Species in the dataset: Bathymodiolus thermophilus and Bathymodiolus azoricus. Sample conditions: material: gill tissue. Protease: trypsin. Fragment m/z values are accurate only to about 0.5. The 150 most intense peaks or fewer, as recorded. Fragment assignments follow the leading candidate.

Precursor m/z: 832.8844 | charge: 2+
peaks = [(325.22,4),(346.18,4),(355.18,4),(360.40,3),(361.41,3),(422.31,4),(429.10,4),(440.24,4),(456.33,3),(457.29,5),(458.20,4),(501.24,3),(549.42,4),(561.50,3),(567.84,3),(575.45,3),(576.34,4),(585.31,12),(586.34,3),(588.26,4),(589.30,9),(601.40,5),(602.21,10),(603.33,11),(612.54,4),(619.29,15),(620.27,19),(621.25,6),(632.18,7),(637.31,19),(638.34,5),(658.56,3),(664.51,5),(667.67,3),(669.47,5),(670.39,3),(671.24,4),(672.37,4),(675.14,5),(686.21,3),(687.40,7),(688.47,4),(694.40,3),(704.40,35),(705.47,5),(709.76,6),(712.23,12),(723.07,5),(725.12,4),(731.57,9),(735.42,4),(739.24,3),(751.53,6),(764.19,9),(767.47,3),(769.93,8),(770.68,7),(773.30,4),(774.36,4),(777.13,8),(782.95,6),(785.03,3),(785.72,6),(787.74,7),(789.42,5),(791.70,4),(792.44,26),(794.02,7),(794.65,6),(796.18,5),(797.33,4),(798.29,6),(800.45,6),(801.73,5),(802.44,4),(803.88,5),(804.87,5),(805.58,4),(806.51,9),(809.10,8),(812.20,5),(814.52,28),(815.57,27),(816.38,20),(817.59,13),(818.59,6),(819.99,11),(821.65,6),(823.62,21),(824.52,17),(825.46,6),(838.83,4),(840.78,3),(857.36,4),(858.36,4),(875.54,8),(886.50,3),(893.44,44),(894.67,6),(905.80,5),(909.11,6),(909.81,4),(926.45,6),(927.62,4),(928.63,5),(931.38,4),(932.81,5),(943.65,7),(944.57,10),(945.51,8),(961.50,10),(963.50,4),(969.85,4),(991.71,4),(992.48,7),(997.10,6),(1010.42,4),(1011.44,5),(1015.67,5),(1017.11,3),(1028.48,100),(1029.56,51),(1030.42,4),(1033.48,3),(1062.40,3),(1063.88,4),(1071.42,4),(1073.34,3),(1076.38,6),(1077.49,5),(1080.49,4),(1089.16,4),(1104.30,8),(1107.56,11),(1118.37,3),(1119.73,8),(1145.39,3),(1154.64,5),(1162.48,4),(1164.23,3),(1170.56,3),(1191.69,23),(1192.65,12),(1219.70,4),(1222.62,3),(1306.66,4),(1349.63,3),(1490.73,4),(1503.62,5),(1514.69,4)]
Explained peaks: 589.30 y5 | 704.40 y6 +D | 1028.48 y9 +PNI | 1191.69 y10 +Y | 637.31 b6 | 961.50 b9 +PNI | 1490.73 b14 | 456.33 b5-H2O | 619.29 b6-H2O | 620.27 b6-NH3 | 944.57 b9-NH3 | 621.25 b6-NH3 M+1 | 638.34 b6 M+1 | 705.47 y6 M+1 | 1029.56 y9 M+1 | 1192.65 y10 M+1
ID: GTNSNYPNIDTQNAR
ID confidence: near certain, 99%
Elemental formula: C67H105N23O27 | Precursor error: -0.5 ppm | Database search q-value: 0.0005 | Measured neutral mass: 1663.754 Da | Order taken from the database: G1-N5, P7-I9, T11-A14